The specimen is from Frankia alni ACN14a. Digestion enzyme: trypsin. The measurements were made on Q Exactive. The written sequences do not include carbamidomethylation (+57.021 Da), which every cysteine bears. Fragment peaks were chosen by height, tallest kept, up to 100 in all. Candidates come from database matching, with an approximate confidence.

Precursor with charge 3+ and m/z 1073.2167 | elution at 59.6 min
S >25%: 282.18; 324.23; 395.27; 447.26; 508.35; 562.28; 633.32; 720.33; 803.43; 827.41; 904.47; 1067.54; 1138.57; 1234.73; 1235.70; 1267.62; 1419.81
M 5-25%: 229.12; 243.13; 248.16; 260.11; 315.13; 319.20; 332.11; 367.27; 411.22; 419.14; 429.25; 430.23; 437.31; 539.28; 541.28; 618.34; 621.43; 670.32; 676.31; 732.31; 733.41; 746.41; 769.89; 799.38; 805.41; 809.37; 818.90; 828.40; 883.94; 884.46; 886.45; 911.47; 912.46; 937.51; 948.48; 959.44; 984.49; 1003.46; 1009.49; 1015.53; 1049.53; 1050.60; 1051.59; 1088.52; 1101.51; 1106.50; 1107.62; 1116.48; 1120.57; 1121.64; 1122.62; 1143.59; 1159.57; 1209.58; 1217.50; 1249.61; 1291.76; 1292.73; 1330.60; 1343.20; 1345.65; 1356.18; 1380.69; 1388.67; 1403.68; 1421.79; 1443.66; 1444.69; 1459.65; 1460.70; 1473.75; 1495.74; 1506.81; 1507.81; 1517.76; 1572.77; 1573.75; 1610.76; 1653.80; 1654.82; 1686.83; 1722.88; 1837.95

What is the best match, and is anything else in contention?
ALPLILTFHDLGQSTDDLEAYTGLADQATK
Probability: 0.99
Alternatives: nothing close

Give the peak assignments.
int. DL at 229.12, int. LE at 243.13, y_2 at 248.16, b_3 at 282.18, int. ADQ at 315.13, y_3 at 319.20, int. LPL at 324.23, int. TDD at 332.11, a_4 at 367.27, b_4 at 395.27, int. STDD at 419.14, y_4-H2O at 429.25, y_4-NH3 at 430.23, int. LPLI at 437.31, y_4 at 447.26, b_5 at 508.35, y_5 at 562.28, b_6 at 621.43, y_6 at 633.32, y_7 at 746.41, y_8 at 803.43, y_9 at 904.47, y_10-H2O at 1049.53, y_10 at 1067.54, y_11-H2O at 1120.57, b_10 at 1121.64, y_11 at 1138.57, b_11 at 1234.73, y_12-H2O at 1249.61, y_12 at 1267.62, b_12 at 1291.76, y_13 at 1380.69, y_26-NH3++ at 1403.68, b_13 at 1419.81, y_14 at 1495.74, y_15 at 1610.76, b_17 at 1837.95

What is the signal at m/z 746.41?
m/z 746.41 is assigned as y_7, that is, the last 7 residues (LADQATK), charge 1+.